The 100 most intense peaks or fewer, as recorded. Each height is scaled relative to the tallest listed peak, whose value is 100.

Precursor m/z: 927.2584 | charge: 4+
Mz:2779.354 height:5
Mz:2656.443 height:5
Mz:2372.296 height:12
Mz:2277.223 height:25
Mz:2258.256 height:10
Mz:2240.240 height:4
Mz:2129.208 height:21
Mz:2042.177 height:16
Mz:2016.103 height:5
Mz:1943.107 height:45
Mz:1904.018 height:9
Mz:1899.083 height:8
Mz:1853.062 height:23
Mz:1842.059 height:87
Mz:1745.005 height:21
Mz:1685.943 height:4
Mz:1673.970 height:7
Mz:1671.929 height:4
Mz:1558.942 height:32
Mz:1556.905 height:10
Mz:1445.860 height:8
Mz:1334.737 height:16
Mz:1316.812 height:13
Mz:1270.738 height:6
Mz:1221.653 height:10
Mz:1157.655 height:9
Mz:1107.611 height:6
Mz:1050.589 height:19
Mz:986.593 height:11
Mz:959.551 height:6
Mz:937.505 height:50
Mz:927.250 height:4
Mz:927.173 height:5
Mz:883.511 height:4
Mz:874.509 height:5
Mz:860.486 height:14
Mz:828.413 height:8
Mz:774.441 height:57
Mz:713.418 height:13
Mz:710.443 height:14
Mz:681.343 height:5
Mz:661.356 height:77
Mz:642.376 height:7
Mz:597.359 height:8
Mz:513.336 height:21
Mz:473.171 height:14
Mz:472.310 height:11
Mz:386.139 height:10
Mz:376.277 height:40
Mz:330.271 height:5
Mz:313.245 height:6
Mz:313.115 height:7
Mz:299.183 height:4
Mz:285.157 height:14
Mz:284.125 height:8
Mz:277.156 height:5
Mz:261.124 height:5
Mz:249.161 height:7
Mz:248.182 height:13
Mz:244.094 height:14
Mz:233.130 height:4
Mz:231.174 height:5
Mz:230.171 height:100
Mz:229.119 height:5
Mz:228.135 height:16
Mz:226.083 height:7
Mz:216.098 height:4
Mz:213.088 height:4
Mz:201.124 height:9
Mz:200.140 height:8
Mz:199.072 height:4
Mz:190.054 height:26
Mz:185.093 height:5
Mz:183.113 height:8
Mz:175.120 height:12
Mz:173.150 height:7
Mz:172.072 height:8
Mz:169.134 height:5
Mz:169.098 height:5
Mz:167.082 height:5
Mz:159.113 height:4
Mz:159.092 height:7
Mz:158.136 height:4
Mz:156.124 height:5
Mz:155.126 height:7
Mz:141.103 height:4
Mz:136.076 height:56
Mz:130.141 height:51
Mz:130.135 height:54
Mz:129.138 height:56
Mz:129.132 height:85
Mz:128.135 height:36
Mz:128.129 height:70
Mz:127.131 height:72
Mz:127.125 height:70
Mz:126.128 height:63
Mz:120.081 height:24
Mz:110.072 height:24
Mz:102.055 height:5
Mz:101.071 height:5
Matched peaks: 102.055 immonium E | 110.072 immonium H | 120.081 immonium F | 126.128 tag reporter | 127.125 tag reporter | 127.131 tag reporter | 128.129 tag reporter | 128.135 tag reporter | 129.132 tag reporter | 129.138 tag reporter | 130.135 tag reporter | 130.141 tag reporter | 136.076 immonium Y | 141.103 internal PA-CO | 169.098 internal PA | 172.072 internal GN | 183.113 internal VT-H2O | 190.054 b1 | 200.140 internal NL-CO | 201.124 internal VT | 216.098 internal NE-CO | 226.083 internal NE-H2O | 228.135 internal NL | 229.119 internal DL | 230.171 cleaved tag | 231.174 cleaved tag iso1 | 244.094 internal NE | 249.161 internal LY-CO | 277.156 internal LY | 284.125 internal PAD | 285.157 internal IGN | 376.277 y1 | 472.310 internal NK(tmt) | 513.336 y2 | 597.359 b3-CH4SO | 642.376 y3 | 661.356 b3 | 710.443 b4-CH4SO | 713.418 y4 | 774.441 b4 | 860.486 y5 | 883.511 internal PADLEK(tmt) | 937.505 b5 | 959.551 y6 | 986.593 b6-CH4SO | 1050.589 b6 | 1107.611 b7 | 1157.655 b8-CH4SO | 1221.653 b8 | 1270.738 b9-CH4SO | 1316.812 y7 | 1334.737 b9 | 1445.860 y8 | 1558.942 y9 | 1673.970 y10 | 1745.005 y11 | 1842.059 y12 | 1943.107 y13 | 2042.177 y14 | 2129.208 y15 | 2240.240 y16-H2O | 2258.256 y16 | 2372.296 y17 | 2656.443 y20
Proposed peptides:
1. (ac)-M(ox)NK(tmt)LYIGNLNESVTPADLEK(tmt)VFAEHK(tmt) (99%)
Modified residues: acetylation on the N-terminus, oxidation on M1, a TMT 6/10/11-plex tag on K3, a TMT 6/10/11-plex tag on K20 and a TMT 6/10/11-plex tag on K26
Chemical formula: C158[13C]12H272N37[15N]3O49S
Cleavages seen: 24 of 25
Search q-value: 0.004
Organism: Homo sapiens
Measured neutral mass: 3705.004 Da
Order not fixed by the main ion series: N2-K3

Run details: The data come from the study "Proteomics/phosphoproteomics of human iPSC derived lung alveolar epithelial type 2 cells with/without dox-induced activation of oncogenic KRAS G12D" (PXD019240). In terms of species, the sample is from Homo sapiens. The sample: strain: iPSC line with NKX2-1 GFP and SFTPC tdTomato reporters; material: iPSC-derived alveolar epithelial type 2 cells; genotype: doxycycline-inducible KRAS G12D in AAVS1; extract: whole proteome; tmt mix: doxycycline vs vehicle. Enzyme used for proteolysis: trypsin. Acquisition instrument: Q Exactive HF-X. Multiply charged fragments may be listed at their singly charged m/z, since the data were charge-deconvoluted.